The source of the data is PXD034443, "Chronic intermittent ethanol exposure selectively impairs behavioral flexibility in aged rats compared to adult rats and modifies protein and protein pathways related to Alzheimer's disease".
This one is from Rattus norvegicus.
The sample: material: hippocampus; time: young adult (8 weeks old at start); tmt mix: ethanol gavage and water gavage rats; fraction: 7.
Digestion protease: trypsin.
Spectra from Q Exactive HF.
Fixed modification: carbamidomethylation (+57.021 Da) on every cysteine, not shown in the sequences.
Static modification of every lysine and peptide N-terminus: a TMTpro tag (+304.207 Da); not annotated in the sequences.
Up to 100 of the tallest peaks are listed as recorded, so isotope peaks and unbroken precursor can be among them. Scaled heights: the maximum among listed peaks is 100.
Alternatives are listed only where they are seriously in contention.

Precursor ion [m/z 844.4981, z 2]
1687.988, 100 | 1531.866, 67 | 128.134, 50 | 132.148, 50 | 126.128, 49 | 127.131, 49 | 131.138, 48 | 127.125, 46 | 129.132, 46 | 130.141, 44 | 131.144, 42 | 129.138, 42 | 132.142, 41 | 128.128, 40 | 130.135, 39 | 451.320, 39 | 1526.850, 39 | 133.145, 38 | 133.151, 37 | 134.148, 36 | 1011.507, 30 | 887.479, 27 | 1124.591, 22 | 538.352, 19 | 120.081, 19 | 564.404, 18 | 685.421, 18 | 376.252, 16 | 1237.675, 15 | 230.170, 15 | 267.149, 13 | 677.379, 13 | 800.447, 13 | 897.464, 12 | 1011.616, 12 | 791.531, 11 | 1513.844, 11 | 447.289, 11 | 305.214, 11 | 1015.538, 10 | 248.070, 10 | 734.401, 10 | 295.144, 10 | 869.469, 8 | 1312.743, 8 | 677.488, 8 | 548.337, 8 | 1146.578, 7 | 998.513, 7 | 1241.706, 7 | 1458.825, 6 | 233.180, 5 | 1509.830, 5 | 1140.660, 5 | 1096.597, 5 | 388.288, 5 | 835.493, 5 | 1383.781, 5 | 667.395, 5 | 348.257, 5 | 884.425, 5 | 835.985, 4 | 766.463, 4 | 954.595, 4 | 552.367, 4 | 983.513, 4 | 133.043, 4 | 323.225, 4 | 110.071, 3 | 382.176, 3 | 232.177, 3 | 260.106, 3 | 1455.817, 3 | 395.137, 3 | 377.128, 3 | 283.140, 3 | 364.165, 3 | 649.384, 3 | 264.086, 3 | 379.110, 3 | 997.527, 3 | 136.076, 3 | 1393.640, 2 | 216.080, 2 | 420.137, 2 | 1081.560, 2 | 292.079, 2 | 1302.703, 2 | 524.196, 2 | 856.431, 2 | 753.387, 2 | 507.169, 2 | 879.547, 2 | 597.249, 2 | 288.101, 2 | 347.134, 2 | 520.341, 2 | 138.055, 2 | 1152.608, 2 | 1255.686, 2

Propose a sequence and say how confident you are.
AATEGYNILK
Confidence: 0.99

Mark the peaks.
126.128 tag reporter, 127.125 tag reporter, 127.131 tag reporter, 128.128 tag reporter, 128.134 tag reporter, 129.132 tag reporter, 129.138 tag reporter, 130.135 tag reporter, 130.141 tag reporter, 131.138 tag reporter, 131.144 tag reporter, 132.142 tag reporter, 132.148 tag reporter, 133.145 tag reporter, 133.151 tag reporter, 134.148 tag reporter, 136.076 imm Y, 305.214 tag ion, 348.257 a1, 376.252 b1, 447.289 b2, 451.320 y1, 520.341 a3, 548.337 b3, 564.404 y2, 649.384 a4, 677.379 b4, 677.488 y3, 734.401 b5, 791.531 y4, 835.493 p-H2O^2, 869.469 a6, 897.464 b6, 954.595 y5, 983.513 a7, 1011.507 b7, 1011.616 y6, 1096.597 a8, 1124.591 b8, 1140.660 y7, 1237.675 b9, 1241.706 y8, 1312.743 y9, 1687.988 p

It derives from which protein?
Isoaspartyl peptidase/L-asparaginase (Asrgl1, Q8VI04), residues 53 to 62.